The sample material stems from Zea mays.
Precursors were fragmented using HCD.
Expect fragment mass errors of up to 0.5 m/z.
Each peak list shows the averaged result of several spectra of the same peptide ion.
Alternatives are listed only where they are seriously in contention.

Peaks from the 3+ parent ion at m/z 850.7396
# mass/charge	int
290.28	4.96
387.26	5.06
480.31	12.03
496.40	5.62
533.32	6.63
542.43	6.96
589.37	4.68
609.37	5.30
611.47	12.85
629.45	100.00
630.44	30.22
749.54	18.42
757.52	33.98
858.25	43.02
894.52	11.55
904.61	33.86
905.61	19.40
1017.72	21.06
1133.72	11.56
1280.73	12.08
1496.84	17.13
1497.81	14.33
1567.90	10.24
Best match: FELDM(+15.99)LAFAGC(+57.02)FDIFKPQEQK
Probability: 90%
Modifications: oxidation on M5 and carbamidomethylation on C11
Share of listed intensity explained: 77%
Residues whose order the peaks leave open: F1-A7, G10-D13, P17-K21
Fragment annotation: 629.45 y5 | 858.25 y14²⁺ | 757.52 y6 | 904.61 y7 | 630.44 y5 isotope | 1017.72 y8 | 905.61 y7 isotope | 1496.84 y12 | 1497.81 y12 isotope | 611.47 y5-H2O | 1567.90 y13 | 387.26 y3-NH3